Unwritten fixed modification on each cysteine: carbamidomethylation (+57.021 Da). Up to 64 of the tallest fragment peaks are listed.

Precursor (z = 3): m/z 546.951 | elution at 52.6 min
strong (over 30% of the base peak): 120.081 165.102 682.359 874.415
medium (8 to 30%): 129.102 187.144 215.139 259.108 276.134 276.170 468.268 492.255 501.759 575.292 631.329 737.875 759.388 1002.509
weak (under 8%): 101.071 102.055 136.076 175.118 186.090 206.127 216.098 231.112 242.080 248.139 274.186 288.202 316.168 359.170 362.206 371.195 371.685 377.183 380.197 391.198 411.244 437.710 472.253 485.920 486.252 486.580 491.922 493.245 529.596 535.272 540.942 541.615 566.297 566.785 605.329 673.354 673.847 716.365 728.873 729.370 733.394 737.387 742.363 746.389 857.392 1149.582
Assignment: FQTLFKN(+0.98)QYGHVR (confidence 0.99)
Modified residues: deamidation on N7
Calculated monoisotopic mass: 1637.8314 Da
Bonds covered: 12 of 12
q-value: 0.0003
Neutral mass: 1637.831 Da
Stretches of unproven order: none
Assigned peaks: imm Q (101.071), imm F (120.081), imm Y (136.076), y1 (175.118), internal-TL-28 (187.144), y3^2 (206.127), internal-TL (215.139), a2 (248.139), b2-17 (259.108), y2 (274.186), b2 (276.134), internal-FK (276.170), y5^2 (316.168), b3-18 (359.170), internal-TLF (362.206), y6-17^2 (371.685), b3 (377.183), y6^2 (380.197), internal-FKN(+0.98) (391.198), y3 (411.244), y7^2 (437.710), y4 (468.268), b4-18 (472.253), y8-17^2 (493.245), y8^2 (501.759), precursor-18^3 (540.942), y9-17^2 (566.785), y9^2 (575.292), y5 (631.329), y11-18^2 (673.354), y11-17^2 (673.847), y11^2 (682.359), y12-18^2 (737.387), y12-17^2 (737.875), y6-17 (742.363), y12^2 (746.389), y6 (759.388), y7-17 (857.392), y7 (874.415), y8 (1002.509), y9 (1149.582)

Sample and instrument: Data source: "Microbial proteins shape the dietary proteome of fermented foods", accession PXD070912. Conditions of this sample: material: tempeh; extract: SDS lysate, S-Trap tryptic peptides. Digestion of the proteins employed trypsin. Instrument = Orbitrap Exploris 480; fragmentation = HCD.